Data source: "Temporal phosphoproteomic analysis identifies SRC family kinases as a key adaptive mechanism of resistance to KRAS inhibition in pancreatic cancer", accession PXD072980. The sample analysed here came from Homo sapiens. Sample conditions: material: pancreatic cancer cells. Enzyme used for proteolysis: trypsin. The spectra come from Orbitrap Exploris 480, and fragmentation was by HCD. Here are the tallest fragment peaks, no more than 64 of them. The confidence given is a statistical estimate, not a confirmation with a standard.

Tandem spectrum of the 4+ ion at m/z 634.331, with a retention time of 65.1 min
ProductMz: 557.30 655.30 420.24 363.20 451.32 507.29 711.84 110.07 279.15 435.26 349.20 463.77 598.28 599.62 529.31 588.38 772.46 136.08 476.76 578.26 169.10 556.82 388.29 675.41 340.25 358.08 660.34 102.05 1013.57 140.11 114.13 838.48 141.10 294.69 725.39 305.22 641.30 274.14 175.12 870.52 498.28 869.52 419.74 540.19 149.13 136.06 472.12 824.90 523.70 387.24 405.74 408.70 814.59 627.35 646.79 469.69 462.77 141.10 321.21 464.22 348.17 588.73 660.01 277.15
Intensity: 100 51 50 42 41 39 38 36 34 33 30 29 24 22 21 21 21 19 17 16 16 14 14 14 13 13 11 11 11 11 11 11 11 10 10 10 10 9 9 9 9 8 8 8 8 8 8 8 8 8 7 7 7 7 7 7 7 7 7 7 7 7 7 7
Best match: (+304.21)-DHPALNY(+79.97)NIVSGPPSHK(+304.21) - 99%
Formula: C98[13C]14H175N26[15N]4O34P
Explained intensity: 74%
Bond coverage: 15 of 16
Protein match: Serine palmitoyltransferase 1 (SPTLC1, O15269)
Species: Homo sapiens
Measured neutral mass: 2533.295 Da
Order taken from the database: P3-A4
Annotated peaks: y1 = 451.32; y2 = 588.38; y2++ = 294.69; y3 = 675.41; y4 = 772.46; y5 = 869.52; y5++ = 435.26; y6++ = 463.77; y7 = 1013.57; y7++ = 507.29; y8++ = 556.82; y15+++ = 660.01; b1 = 420.24; b2 = 557.30; b2++ = 279.15; b4 = 725.39; b4++ = 363.20; b5 = 838.48; b5++ = 419.74; b6++ = 476.76; b7++ = 598.28; b8++ = 655.30; b9++ = 711.84; y7-H2O++ = 498.28; b8-NH3++ = 646.79; b12-NH3++ = 824.90; a2 = 529.31; internal PA-CO = 141.10; internal PA = 169.10; internal NY(+79.97) = 358.08; internal NY(+79.97)N = 472.12; Imm-H = 110.07; Imm-Y = 136.08; tag ion = 305.22; y15+++ isotope = 660.34; y5 isotope = 870.52